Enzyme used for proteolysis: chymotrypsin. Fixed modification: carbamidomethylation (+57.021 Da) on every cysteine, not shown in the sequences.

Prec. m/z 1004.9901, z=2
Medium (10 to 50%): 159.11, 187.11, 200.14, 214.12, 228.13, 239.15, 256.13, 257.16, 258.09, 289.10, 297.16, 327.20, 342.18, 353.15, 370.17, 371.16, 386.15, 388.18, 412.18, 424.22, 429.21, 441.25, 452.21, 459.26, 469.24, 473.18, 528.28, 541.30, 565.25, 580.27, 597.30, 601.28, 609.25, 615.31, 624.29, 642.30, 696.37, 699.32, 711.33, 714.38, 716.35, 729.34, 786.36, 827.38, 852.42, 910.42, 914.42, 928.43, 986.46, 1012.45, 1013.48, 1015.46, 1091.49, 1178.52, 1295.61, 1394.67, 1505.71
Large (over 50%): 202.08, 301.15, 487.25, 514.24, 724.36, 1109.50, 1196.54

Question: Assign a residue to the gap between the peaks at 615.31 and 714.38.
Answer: The spacing of 99.07 matches valine (V), whose residue mass is 99.07.

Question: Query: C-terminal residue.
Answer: Tyrosine [Y].

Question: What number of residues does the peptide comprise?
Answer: Its length is 18 residues.

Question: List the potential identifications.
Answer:
1. SVSNVQVVSPCQKQGQTY (confidence 0.99)

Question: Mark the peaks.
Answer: 724.36 [y6]; 852.42 [y7]; 1012.45 [y8]; 1109.50 [y9]; 1196.54 [y10]; 1295.61 [y11]; 1394.67 [y12]; 187.11 [b2]; 388.18 [b4]; 487.25 [b5]; 615.31 [b6]; 714.38 [b7]; 1091.49 [y9-H2O]; 1178.52 [y10-H2O]; 1505.71 [y13-NH3]; 256.13 [b3-H2O]; 370.17 [b4-H2O]; 371.16 [b4-NH3]; 469.24 [b5-H2O]; 597.30 [b6-H2O]; 696.37 [b7-H2O]; 159.11 [a2]; 459.26 [a5]; 200.14 [int. VQ-CO]; 202.08 [int. SN]; 214.12 [int. NV]; 228.13 [int. VQ]; 257.16 [int. QK]; 258.09 [int. PC]; 289.10 [int. CQ]; 301.15 [int. VSN]; 327.20 [int. VQV]; 342.18 [int. NVQ]; 386.15 [int. PCQ]; 429.21 [int. SNVQ]; 441.25 [int. NVQV]; 473.18 [int. SPCQ]; 514.24 [int. PCQK]; 642.30 [int. PCQKQ]; 699.32 [int. PCQKQG]

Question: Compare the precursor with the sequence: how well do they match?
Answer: Compared with the calculated m/z (1004.9915), the error amounts to -1.4 ppm.

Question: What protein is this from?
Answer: Phosphoethanolamine N-methyltransferase 2 (pmt-2, Q22993), residues 22 to 39.

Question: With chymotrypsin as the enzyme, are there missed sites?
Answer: None.

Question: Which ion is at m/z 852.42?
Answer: m/z 852.42 is labelled y7, which refers to the last 7 residues (QKQGQTY), charge 1+.